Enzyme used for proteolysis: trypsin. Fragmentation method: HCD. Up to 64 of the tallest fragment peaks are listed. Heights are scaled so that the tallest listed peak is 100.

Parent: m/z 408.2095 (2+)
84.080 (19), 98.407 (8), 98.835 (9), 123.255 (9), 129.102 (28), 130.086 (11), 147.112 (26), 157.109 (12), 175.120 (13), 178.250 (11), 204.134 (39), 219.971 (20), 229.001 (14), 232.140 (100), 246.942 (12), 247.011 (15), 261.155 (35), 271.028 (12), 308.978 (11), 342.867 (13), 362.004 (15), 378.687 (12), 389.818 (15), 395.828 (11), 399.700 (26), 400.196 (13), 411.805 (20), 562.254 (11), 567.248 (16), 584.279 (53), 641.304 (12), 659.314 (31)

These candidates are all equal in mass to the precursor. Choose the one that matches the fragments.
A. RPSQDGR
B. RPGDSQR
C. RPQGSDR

RPSQDGR, option A.

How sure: good, 95%
Marked peaks: 232.140 -> y2, 584.279 -> b5, 659.314 -> y6, 399.700 -> precursor-NH3^2, 567.248 -> b5-NH3, 175.120 -> y1, 641.304 -> b6, 157.109 -> y1-H2O, 562.254 -> y5